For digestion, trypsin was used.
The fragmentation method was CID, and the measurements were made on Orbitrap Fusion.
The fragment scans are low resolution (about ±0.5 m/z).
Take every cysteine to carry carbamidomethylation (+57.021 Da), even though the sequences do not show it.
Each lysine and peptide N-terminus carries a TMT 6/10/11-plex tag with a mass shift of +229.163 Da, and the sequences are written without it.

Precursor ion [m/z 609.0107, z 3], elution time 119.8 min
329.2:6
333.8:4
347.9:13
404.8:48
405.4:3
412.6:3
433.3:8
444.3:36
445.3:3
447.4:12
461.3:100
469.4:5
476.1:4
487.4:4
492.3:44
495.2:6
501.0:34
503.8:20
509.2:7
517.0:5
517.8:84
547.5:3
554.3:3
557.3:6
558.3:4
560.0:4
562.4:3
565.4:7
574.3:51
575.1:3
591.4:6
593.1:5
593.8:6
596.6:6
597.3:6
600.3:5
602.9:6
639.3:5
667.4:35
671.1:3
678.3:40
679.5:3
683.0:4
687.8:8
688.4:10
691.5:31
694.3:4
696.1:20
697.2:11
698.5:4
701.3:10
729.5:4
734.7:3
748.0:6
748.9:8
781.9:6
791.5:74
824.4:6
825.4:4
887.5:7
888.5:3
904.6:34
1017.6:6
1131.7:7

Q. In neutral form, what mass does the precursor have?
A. Applying (m/z − 1.00728) × 3 yields 1824.010 Da.

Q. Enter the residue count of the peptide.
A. Residues: 14.

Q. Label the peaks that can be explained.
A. 492.3 y4; 678.3 y6 +AD; 791.5 y7 +L; 904.6 y8 +I; 1131.7 y10 +NL; 691.5 y12 2+ +LH; 444.3 b2 +VD; 694.3 b4 +LH; 347.9 b4 2+; 404.8 b5 2+ +N; 517.8 b7 2+ +LI; 574.3 b8 2+ +L; 667.4 b10 2+ +AD; 461.3 b6 2+ or y12 3+; 445.3 b2 M+1; 679.5 y6 M+1

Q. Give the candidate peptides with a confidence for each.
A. VDLHNLILADYPGR
P(correct): 99%